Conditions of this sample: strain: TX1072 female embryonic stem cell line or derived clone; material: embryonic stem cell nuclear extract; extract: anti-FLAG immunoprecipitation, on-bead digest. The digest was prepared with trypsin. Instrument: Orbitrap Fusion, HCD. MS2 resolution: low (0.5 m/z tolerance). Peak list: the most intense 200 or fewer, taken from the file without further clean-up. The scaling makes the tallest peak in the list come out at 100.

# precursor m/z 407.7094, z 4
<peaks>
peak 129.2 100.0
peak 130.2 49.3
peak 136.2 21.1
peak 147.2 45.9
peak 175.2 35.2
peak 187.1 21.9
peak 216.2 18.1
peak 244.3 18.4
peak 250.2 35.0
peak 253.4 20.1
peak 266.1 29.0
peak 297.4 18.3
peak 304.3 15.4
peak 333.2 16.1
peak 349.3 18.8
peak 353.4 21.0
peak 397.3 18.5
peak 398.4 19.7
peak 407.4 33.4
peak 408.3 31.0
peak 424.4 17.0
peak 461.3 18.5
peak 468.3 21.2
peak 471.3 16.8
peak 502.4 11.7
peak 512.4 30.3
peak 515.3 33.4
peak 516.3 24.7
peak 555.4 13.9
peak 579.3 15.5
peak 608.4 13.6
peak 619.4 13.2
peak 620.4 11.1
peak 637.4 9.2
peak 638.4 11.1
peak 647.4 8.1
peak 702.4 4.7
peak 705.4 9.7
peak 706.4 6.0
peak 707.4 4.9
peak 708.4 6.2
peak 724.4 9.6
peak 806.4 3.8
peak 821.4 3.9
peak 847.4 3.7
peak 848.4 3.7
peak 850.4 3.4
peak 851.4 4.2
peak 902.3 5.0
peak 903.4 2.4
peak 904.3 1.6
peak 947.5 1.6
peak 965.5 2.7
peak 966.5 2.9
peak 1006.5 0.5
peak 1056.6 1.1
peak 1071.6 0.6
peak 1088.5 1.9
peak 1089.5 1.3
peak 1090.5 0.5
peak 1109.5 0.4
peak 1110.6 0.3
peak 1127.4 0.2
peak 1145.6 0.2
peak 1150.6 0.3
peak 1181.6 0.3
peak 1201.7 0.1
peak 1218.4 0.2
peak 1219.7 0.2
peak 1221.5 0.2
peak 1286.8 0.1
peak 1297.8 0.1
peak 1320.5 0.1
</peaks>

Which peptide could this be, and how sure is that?
VSKPKWPPEDDVCK, probability 99%

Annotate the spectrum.
147.2 = y1 | 250.2 = y2 | 349.3 = y3 | 175.2 = y3++ | 579.3 = y5 | 902.3 = y8 | 1088.5 = y9 | 187.1 = b2 | 129.2 = y1-H2O | 297.4 = b3-H2O | 806.4 = b7-NH3 | 512.4 = a5 | 903.4 = y8 isotope | 1089.5 = y9 isotope

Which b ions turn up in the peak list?
b2.

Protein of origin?
LIM domain and actin-binding protein 1 (Lima1, Q9ERG0), residues 549 to 562.

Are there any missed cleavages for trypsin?
The enzyme failed to cut after K5, giving a count of 1.